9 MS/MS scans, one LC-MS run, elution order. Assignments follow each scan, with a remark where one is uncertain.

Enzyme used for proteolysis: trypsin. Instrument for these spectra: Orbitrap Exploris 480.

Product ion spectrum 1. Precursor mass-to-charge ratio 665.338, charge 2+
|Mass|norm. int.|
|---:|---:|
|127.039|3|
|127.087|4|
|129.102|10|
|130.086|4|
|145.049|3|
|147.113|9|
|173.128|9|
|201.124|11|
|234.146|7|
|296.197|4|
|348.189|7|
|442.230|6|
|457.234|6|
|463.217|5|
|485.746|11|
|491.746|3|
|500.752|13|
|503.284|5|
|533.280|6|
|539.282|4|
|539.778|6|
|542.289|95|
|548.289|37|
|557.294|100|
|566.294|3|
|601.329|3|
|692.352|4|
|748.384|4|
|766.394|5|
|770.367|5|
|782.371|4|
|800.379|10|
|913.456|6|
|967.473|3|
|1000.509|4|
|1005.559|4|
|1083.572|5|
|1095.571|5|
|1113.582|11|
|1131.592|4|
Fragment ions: y1+ = 147.113, y2+ = 234.146, y3+ = 348.189, y4+ = 463.217, y9+ = 1005.559, y9++ = 503.284, y1-H2O+ = 129.102, y1-NH3+ = 130.086
Possible identities:
1) S(ph)RLSITKDNSK selected as M+1 (75%)
2) S(ph)RISITKDNSK selected as M+1 (15%)
Observed mass: 1328.661 Da (M+1 peak)

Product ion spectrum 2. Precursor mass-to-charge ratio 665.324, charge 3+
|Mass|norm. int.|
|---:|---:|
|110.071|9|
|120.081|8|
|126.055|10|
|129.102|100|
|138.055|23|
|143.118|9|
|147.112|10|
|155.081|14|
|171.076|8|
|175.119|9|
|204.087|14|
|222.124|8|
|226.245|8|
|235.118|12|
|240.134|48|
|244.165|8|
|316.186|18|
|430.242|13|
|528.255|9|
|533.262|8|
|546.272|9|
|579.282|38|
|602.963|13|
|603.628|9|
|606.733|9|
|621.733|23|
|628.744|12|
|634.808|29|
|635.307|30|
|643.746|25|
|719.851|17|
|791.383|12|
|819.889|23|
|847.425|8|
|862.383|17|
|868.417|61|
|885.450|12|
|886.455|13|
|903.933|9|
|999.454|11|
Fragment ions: y1+ = 147.112, y3+ = 430.242, y7+ = 862.383, y8+ = 999.454, y13++ = 791.383, y14++ = 819.889, y15++ = 868.417, y15+++ = 579.282, y1-H2O+ = 129.102, b2-H2O+ = 240.134, imm(H) = 110.071
Possible identities:
1) EKPGPEDKLHGQC(cam)SPWK selected as M+1 (90%)
Modified residues: carbamidomethylation on C13 | Observed mass: 1992.950 Da (M+1 peak)

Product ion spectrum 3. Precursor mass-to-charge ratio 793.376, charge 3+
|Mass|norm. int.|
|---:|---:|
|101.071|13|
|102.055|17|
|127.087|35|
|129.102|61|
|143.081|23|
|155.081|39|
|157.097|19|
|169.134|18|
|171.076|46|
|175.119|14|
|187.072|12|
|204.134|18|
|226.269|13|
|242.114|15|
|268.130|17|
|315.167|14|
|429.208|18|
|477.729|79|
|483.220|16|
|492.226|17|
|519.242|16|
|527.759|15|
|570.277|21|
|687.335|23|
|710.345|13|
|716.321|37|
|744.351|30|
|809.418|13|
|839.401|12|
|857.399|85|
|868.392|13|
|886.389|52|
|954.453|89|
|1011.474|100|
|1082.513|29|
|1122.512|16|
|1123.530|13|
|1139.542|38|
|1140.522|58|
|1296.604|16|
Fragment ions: y2+ = 204.134, y5+ = 519.242, y9+ = 857.399, y9++ = 429.208, y10+ = 954.453, y10++ = 477.729, y11+ = 1011.474, b2+ = 187.072, b13+ = 1140.522, y1-H2O+ = 129.102, y3-H2O+ = 315.167, b13-H2O+ = 1122.512, internal PG-CO = 127.087, internal PG = 155.081, internal VG = 157.097, internal GPS = 242.114, imm(Q) = 101.071, imm(E) = 102.055
Possible identities:
1) GESGNKGEPGAVGQPGPPGPSGEEGK selected as M+2 (85%)
Modified residues: none | Observed mass: 2377.106 Da (M+2 peak)

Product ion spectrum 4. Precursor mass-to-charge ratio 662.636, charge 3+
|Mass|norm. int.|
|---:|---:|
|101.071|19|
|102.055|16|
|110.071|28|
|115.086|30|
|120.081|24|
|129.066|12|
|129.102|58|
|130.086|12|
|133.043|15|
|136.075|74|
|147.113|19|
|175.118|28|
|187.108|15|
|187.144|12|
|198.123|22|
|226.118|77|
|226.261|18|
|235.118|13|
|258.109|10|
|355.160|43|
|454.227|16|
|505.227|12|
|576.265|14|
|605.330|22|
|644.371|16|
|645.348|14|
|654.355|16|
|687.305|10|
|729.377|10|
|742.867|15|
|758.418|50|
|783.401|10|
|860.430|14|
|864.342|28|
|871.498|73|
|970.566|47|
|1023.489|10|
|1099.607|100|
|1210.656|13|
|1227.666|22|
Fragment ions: y1+ = 147.113, y5+ = 505.227, y6+ = 576.265, y8+ = 864.342, b7+ = 729.377, b8+ = 860.430, b9+ = 1023.489, y1-H2O+ = 129.102, y1-NH3+ = 130.086, y7-NH3+ = 687.305, b6-H2O+ = 654.355, imm(Q) = 101.071, imm(C(cam)) = 133.043, imm(Y) = 136.075
Possible identities:
1) VK(cm)LSDAGMYVC(cam)QAGDDAK (35%)
Observed mass: 1984.886 Da

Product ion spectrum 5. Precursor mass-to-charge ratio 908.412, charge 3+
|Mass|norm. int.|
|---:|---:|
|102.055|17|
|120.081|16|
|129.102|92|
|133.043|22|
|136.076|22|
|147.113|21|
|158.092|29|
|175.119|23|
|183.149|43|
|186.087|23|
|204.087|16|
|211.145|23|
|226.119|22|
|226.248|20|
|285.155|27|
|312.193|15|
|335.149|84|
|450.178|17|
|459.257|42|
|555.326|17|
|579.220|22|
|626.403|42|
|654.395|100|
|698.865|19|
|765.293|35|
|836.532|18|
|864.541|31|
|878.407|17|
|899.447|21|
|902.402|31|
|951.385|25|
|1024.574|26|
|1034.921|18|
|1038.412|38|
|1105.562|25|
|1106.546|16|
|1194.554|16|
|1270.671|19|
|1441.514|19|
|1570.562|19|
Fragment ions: y1+ = 175.119, y2+ = 335.149, y3+ = 450.178, y4+ = 579.220, y5+ = 765.293, y6+ = 951.385, y7+ = 1038.412, y10+ = 1441.514, y11+ = 1570.562, y15++ = 1034.921, b5+ = 555.326, b6+ = 654.395, b8+ = 864.541, b9+ = 1024.574, b12++ = 698.865, b19++ = 1194.554, y1-NH3+ = 158.092, a1+ = 102.055, a6+ = 626.403, a8+ = 836.532, prec-NH3+++ = 902.402, internal PL-CO = 183.149, internal PL = 211.145, imm(C(cam)) = 133.043
Possible identities:
1) ERVLGVPLC(cam)KEDC(cam)QSWWEDC(cam)R selected as M+1 (99%)
Modified residues: carbamidomethylation on C9, carbamidomethylation on C13 and carbamidomethylation on C20 | Observed mass: 2722.214 Da (M+1 peak)

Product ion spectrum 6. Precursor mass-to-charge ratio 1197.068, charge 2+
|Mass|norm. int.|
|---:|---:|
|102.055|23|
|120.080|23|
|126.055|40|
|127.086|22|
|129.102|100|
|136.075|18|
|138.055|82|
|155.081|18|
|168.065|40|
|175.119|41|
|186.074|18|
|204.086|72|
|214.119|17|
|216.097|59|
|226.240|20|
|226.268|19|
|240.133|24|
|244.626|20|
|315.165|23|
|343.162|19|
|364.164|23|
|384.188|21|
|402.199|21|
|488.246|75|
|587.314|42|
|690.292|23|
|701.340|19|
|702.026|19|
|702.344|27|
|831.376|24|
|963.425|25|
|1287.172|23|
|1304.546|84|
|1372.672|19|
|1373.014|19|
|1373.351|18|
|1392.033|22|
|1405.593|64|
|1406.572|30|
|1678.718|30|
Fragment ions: y11+ = 1304.546, y12+ = 1405.593, y15+ = 1678.718, b2+ = 216.097, b3+ = 315.165, b4+ = 402.199, y1-H2O+ = 129.102, b4-H2O+ = 384.188, imm(E) = 102.055, imm(Y) = 136.075
Possible identities:
1) SQVSLSLSSVTT(-h2o)EDTATYYC(cam)AK (10%)
2) SQVSLSLSSVTTEDT(-h2o)ATYYC(cam)AK (10%)
3) SQVSLSLSSVTTEDTAT(-h2o)YYC(cam)AK (10%)
4) SQVSLSLSSVTTE(-h2o)DTATYYC(cam)AK (5%)
Observed mass: 2392.121 Da

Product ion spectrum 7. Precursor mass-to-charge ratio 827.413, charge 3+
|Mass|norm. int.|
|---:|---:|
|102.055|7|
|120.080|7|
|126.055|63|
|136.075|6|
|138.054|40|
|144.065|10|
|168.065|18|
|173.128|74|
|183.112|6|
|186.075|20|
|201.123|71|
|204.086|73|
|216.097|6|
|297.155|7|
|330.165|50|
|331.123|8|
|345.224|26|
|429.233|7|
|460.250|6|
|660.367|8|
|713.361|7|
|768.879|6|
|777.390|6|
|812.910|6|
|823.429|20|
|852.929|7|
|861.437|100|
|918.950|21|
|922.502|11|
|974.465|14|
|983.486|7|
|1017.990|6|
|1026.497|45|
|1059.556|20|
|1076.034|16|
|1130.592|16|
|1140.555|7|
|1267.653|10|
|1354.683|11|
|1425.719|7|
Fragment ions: y3+ = 345.224, y4+ = 460.250, y6+ = 660.367, y7+ = 823.429, y8+ = 922.502, y9+ = 1059.556, y10+ = 1130.592, y11+ = 1267.653, y12+ = 1354.683, y13+ = 1425.719, y13++ = 713.361, y14++ = 777.390, y15++ = 812.910, y16++ = 861.437, y17++ = 918.950, y19++ = 1026.497, y20++ = 1076.034, y21++ = 1140.555, b2+ = 201.123, b3+ = 330.165, b4+ = 429.233, y14-NH3++ = 768.879, y16-NH3++ = 852.929, y18-NH3++ = 974.465, y19-NH3++ = 1017.990, b2-H2O+ = 183.112, a2+ = 173.128, internal SQ = 216.097, internal PAQ = 297.155, internal SQD = 331.123, imm(E) = 102.055, imm(Y) = 136.075
Possible identities:
1) SLEVSQDPAQASHAHVYTVDLGR (99%)
Modified residues: none | Observed mass: 2479.217 Da | Specificity: one end was not made by the enzyme

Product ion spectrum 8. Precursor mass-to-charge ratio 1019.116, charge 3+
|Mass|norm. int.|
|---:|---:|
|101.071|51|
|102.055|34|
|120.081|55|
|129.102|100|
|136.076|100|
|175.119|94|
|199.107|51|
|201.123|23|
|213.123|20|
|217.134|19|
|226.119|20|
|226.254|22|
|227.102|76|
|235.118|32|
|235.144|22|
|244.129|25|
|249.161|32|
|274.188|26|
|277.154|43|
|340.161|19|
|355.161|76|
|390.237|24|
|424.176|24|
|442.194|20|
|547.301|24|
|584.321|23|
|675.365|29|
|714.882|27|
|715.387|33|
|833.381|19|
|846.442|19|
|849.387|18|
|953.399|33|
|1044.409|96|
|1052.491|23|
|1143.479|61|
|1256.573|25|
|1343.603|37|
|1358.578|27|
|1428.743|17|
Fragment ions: y1+ = 175.119, y2+ = 274.188, y4+ = 547.301, y5+ = 675.365, y13++ = 849.387, internal PEQ = 355.161, internal YLL = 390.237, imm(Q) = 101.071, imm(E) = 102.055, imm(F) = 120.081, imm(Y) = 136.076
Possible identities:
1) KYLLFC(cam)MEN(deam)SAEPEQS(ph)LVC(cam)QC(cam)LVR (35%)
2) KYLLFC(cam)MENSAEPEQ(deam)S(ph)LVC(cam)QC(cam)LVR (10%)
Observed mass: 3054.326 Da

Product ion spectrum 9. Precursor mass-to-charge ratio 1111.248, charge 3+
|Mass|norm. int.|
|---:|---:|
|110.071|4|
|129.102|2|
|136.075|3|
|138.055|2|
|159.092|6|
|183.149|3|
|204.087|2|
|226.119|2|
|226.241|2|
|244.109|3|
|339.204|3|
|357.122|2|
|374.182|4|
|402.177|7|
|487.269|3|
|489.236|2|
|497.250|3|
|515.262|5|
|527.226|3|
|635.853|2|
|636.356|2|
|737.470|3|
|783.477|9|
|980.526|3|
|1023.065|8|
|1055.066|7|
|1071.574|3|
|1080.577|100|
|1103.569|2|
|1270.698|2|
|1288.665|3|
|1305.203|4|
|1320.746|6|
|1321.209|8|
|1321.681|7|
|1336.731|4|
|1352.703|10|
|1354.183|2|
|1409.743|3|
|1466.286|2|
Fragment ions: y8+ = 783.477, y24++ = 1352.703, b4+ = 402.177, b5+ = 515.262, y1-H2O+ = 129.102, b5-H2O+ = 497.250, a4+ = 374.182, a5+ = 487.269, imm(Y) = 136.075, imm(W) = 159.092
Possible identities:
1) SAGWIIPM(ox)GILRPYLSW(diox)TESLEPLQGAVAK (20%)
2) SAGWIIP(ox)MGILRPYLSW(diox)TESLEPLQGAVAK (5%)
3) SAGWIIPMGILRP(ox)YLSW(diox)TESLEPLQGAVAK (5%)
Observed mass: 3330.722 Da